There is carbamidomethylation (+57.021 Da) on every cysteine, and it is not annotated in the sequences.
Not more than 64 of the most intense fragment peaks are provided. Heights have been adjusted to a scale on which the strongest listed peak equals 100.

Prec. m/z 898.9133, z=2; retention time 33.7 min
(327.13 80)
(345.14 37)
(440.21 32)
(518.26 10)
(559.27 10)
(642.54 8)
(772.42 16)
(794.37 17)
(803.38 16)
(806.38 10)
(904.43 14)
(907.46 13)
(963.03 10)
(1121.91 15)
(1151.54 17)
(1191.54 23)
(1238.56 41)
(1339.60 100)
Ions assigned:
  1339.60 y12
  327.13 b3-H2O
  1238.56 y11
  345.14 b3
  440.21 b4-H2O
  1151.54 y10
  794.37 y7
  907.46 y8
  559.27 b5
ID: DQTITSDEIKETTANM, 0.90
Molecular formula: C72H121N19O32S; Calculated monoisotopic mass: 1795.8146 Da; Mass error: -1.4 ppm; Intensity explained: 74%; Cleavages seen: 6 of 15; Residues whose order the peaks leave open: D1-T3, D7-E8, K10-M16

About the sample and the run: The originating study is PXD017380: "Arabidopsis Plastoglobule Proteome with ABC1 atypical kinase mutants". Material from Arabidopsis thaliana was analysed. Conditions of this sample: strain: Col-0; time: 2.5 weeks growth; medium: soil, 16 hour photoperiod. Proteolysis: trypsin. Instrument | Q Exactive.